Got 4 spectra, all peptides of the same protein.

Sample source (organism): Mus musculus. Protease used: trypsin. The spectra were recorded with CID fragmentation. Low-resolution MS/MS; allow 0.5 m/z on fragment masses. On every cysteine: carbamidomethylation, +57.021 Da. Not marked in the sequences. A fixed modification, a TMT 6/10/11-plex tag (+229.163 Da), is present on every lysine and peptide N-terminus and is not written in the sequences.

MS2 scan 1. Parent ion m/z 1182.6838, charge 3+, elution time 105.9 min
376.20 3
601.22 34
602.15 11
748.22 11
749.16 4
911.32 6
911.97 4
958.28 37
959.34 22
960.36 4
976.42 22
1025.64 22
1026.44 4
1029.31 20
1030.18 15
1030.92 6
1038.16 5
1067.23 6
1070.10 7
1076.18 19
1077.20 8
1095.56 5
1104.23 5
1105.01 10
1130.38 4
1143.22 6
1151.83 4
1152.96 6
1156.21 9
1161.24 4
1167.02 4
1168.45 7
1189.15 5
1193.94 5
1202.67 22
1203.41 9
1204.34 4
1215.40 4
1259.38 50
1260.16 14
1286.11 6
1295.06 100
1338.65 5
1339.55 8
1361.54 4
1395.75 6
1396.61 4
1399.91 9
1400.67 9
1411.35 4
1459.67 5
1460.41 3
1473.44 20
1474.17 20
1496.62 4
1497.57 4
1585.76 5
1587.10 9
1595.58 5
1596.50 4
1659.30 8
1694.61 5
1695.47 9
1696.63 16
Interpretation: SGGPVVVLVQLEREEEVTGPVIAPLFPQK [99%]
Marked peaks:
376.20 3 y1
601.22 34 y3
602.15 11 y3 isotope
748.22 11 y4
749.16 4 y4 isotope
911.32 6 b15++
911.97 4 ?
958.28 37 y6
959.34 22 y6 isotope
960.36 4 ?
976.42 22 b16++
1025.64 22 b17++
1026.44 4 ?
1029.31 20 y7
1030.18 15 y7 isotope
1030.92 6 ?
1038.16 5 ?
1067.23 6 ?
1070.10 7 y17++
1076.18 19 b18++
1077.20 8 ?
1095.56 5 b19-H2O++
1104.23 5 ?
1105.01 10 b19++
1130.38 4 ?
1143.22 6 ?
1151.83 4 ?
1152.96 6 b20++
1156.21 9 ?
1161.24 4 ?
1167.02 4 ?
1168.45 7 ?
1189.15 5 ?
1193.94 5 ?
1202.67 22 b21++
1203.41 9 ?
1204.34 4 ?
1215.40 4 ?
1259.38 50 b22++
1260.16 14 ?
1286.11 6 ?
1295.06 100 b23++
1338.65 5 y10
1339.55 8 ?
1361.54 4 ?
1395.75 6 y11
1396.61 4 y11 isotope
1399.91 9 b25++
1400.67 9 ?
1411.35 4 ?
1459.67 5 ?
1460.41 3 y24++
1473.44 20 b26++
1474.17 20 ?
1496.62 4 y12
1497.57 4 y12 isotope
1585.76 5 b28++
1587.10 9 y27++
1595.58 5 y13
1596.50 4 y13 isotope
1659.30 8 ?
1694.61 5 ?
1695.47 9 ?
1696.63 16 ?

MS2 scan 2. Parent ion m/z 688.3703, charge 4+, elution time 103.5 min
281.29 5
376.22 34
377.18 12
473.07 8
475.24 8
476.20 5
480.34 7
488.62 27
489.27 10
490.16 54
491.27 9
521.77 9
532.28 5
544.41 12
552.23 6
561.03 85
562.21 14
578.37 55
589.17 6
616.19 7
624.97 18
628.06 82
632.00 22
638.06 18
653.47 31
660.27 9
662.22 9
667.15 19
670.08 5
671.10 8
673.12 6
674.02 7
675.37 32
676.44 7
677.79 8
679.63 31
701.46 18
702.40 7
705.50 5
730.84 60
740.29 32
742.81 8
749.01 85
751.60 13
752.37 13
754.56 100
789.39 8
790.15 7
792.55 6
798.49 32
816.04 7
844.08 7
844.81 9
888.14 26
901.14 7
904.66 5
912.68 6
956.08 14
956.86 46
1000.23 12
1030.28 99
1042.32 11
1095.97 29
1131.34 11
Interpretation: QVLDLEDLVFTQGSHFMANK [99%]
Marked peaks:
281.29 5 y3++
376.22 34 y1
377.18 12 y1 isotope
473.07 8 ?
475.24 8 ?
476.20 5 ?
480.34 7 ?
488.62 27 y6++
489.27 10 ?
490.16 54 y2
491.27 9 y2 isotope
521.77 9 b7++
532.28 5 y7++
544.41 12 ?
552.23 6 b3-H2O
561.03 85 y3 or y8++
562.21 14 ?
578.37 55 ?
589.17 6 ?
616.19 7 ?
624.97 18 y9++
628.06 82 ?
632.00 22 ?
638.06 18 ?
653.47 31 ?
660.27 9 ?
662.22 9 ?
667.15 19 ?
670.08 5 ?
671.10 8 ?
673.12 6 ?
674.02 7 ?
675.37 32 y10++
676.44 7 ?
677.79 8 ?
679.63 31 ?
701.46 18 b10++
702.40 7 ?
705.50 5 ?
730.84 60 ?
740.29 32 ?
742.81 8 b11-H2O++
749.01 85 y11++
751.60 13 ?
752.37 13 b11++
754.56 100 ?
789.39 8 y12-H2O++
790.15 7 ?
792.55 6 ?
798.49 32 y12++ or b5
816.04 7 b12++
844.08 7 ?
844.81 9 b13++
888.14 26 b14++
901.14 7 ?
904.66 5 ?
912.68 6 y14++
956.08 14 ?
956.86 46 b15++
1000.23 12 ?
1030.28 99 b16++
1042.32 11 b7
1095.97 29 b17++
1131.34 11 b18++

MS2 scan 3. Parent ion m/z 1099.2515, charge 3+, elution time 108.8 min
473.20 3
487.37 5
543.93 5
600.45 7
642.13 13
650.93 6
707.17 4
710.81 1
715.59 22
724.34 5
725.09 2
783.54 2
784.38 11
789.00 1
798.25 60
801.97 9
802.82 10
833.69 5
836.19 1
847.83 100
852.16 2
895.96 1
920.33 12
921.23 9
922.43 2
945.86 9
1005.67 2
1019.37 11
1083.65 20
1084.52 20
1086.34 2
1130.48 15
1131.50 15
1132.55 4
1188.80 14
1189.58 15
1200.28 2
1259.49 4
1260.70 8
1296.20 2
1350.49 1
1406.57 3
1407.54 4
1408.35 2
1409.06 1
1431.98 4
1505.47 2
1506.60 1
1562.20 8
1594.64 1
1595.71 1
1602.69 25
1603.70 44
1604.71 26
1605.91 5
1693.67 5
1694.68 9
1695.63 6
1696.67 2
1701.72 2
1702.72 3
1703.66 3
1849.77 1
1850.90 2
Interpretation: YAQDEHLITFFVPVFEPLPPQYFIR [99%]
Marked peaks:
473.20 3 ?
487.37 5 b6++
543.93 5 b7++
600.45 7 b8++
642.13 13 ?
650.93 6 b9++
707.17 4 b4
710.81 1 ?
715.59 22 ?
724.34 5 b10++
725.09 2 ?
783.54 2 ?
784.38 11 ?
789.00 1 ?
798.25 60 b11++
801.97 9 y13++
802.82 10 ?
833.69 5 ?
836.19 1 ?
847.83 100 b12++
852.16 2 ?
895.96 1 ?
920.33 12 y7
921.23 9 y7 isotope
922.43 2 ?
945.86 9 b14++
1005.67 2 ?
1019.37 11 b15++
1083.65 20 b16++
1084.52 20 ?
1086.34 2 ?
1130.48 15 y9
1131.50 15 ?
1132.55 4 ?
1188.80 14 b18++
1189.58 15 ?
1200.28 2 ?
1259.49 4 y10
1260.70 8 ?
1296.20 2 ?
1350.49 1 ?
1406.57 3 y11
1407.54 4 y23-H2O++
1408.35 2 ?
1409.06 1 ?
1431.98 4 ?
1505.47 2 ?
1506.60 1 ?
1562.20 8 ?
1594.64 1 b11
1595.71 1 b11 isotope
1602.69 25 y13
1603.70 44 ?
1604.71 26 ?
1605.91 5 ?
1693.67 5 b12
1694.68 9 ?
1695.63 6 ?
1696.67 2 ?
1701.72 2 y14
1702.72 3 ?
1703.66 3 ?
1849.77 1 ?
1850.90 2 ?

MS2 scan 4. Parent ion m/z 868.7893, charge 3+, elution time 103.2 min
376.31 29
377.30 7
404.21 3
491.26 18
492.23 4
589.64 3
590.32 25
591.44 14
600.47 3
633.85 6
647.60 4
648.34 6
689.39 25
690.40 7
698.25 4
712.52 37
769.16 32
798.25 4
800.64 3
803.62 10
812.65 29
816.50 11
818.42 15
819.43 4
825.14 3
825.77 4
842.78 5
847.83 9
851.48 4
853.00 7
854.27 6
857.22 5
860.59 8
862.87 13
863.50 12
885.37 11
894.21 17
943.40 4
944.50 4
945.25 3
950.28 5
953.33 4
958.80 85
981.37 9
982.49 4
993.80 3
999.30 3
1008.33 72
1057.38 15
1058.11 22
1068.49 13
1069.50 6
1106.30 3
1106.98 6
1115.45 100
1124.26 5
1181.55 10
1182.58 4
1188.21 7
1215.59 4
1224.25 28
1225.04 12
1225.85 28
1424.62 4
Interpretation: FCNRYPNIELSYEVVDK [99%]
Marked peaks:
376.31 29 y1
377.30 7 ?
404.21 3 b4++
491.26 18 y2
492.23 4 y2 isotope
589.64 3 ?
590.32 25 y3
591.44 14 ?
600.47 3 ?
633.85 6 ?
647.60 4 ?
648.34 6 ?
689.39 25 y4
690.40 7 y4 isotope
698.25 4 ?
712.52 37 y10++ or b9++
769.16 32 b10++ or y11++
798.25 4 ?
800.64 3 ?
803.62 10 b11-H2O++
812.65 29 b11++
816.50 11 ?
818.42 15 y5
819.43 4 y5 isotope
825.14 3 ?
825.77 4 ?
842.78 5 ?
847.83 9 ?
851.48 4 ?
853.00 7 ?
854.27 6 ?
857.22 5 ?
860.59 8 ?
862.87 13 parent-H2O+++
863.50 12 ?
885.37 11 b12-NH3++ or b12-H2O++
894.21 17 b12++
943.40 4 ?
944.50 4 ?
945.25 3 ?
950.28 5 ?
953.33 4 b5-NH3
958.80 85 b13++
981.37 9 y6
982.49 4 y6 isotope
993.80 3 ?
999.30 3 ?
1008.33 72 b14++
1057.38 15 b15++
1058.11 22 ?
1068.49 13 y7
1069.50 6 y7 isotope
1106.30 3 ?
1106.98 6 ?
1115.45 100 b16++
1124.26 5 ?
1181.55 10 b7 or y8
1182.58 4 ?
1188.21 7 ?
1215.59 4 ?
1224.25 28 ?
1225.04 12 ?
1225.85 28 ?
1424.62 4 ?

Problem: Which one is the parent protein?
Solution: U5 small nuclear ribonucleoprotein 200 kDa helicase (Snrnp200, Q6P4T2).